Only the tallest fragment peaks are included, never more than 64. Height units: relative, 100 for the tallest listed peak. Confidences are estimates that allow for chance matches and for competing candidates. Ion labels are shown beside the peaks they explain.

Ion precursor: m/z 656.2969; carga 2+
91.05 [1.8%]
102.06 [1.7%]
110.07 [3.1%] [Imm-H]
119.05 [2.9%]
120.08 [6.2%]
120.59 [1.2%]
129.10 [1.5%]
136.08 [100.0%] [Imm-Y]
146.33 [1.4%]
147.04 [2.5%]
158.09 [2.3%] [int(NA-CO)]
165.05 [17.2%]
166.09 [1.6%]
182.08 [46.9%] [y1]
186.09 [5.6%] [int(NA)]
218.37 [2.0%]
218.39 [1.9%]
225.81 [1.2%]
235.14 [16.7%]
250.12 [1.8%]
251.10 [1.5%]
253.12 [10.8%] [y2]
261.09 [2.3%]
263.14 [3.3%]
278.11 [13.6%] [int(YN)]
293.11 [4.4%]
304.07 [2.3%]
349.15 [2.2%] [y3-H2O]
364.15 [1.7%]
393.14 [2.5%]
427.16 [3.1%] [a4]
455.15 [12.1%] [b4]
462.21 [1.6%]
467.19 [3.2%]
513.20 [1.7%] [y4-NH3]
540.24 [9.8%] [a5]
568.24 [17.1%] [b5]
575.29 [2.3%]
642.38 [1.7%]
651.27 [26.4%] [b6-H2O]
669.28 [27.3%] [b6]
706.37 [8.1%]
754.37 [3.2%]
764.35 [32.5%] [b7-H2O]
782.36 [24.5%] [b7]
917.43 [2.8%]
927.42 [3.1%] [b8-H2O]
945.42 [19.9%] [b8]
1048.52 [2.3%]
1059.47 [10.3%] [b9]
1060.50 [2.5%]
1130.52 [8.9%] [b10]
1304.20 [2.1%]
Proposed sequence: DSDHLTIYNAY
Estimated confidence: 99%
Modified residues: none
Calculated mass: 1310.5779 Da
Mass error: +1.0 ppm
Share of listed intensity explained: 78%
Protein's organism: Homo sapiens
Precursor neutral mass: 1310.579 Da
Order not shown by the fragments: D1-H4

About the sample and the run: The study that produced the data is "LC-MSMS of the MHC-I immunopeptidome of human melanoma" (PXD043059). The sample was taken from Homo sapiens. Sample conditions: extract: MHC class I immunoprecipitated peptides. Was there a digestion step? No, the peptides were measured without protease treatment. Acquired on orbitrap.